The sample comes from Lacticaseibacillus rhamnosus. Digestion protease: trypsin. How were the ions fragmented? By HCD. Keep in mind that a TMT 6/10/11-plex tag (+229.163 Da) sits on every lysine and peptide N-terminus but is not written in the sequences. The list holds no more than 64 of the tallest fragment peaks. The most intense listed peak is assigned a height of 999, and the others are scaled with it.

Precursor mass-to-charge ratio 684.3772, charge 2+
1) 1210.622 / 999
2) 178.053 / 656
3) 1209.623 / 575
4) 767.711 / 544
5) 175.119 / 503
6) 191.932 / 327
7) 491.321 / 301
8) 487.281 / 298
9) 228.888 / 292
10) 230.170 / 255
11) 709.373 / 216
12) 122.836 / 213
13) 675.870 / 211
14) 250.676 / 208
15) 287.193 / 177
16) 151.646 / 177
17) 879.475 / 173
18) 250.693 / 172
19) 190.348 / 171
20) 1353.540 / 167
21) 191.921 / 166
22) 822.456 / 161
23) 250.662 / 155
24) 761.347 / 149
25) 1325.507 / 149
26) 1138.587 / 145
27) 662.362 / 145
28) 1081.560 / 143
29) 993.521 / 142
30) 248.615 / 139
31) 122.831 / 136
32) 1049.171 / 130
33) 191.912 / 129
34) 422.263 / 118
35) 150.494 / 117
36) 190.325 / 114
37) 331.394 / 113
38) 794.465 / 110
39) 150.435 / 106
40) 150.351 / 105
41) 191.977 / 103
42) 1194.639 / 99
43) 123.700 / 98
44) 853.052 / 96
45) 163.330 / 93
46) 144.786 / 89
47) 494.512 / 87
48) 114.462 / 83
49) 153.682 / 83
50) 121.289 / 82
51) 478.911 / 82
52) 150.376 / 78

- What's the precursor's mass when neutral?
  1366.740 Da, found by subtracting 1.00728 from the m/z and multiplying the difference by 2.

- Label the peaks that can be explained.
  y1+ +R = 175.12, y10+ = 1081.56, b1+ +G = 287.19, b5+ = 709.37, b6+ +L = 822.46, b7+ +G = 879.48, b8+ +N = 993.52, a2+ = 422.26, a6+ = 794.47, parent-NH3++ = 675.87, intact tag = 230.17

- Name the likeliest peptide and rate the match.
    GYGTTLGNSLR | confident

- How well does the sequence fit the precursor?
  Computed m/z 684.3777, giving -0.7 ppm error.

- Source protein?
  DNA-directed RNA polymerase subunit alpha (rpoA, A0A0E3CQ94), residues 29 to 39.

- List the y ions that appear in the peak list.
  y1 and y10.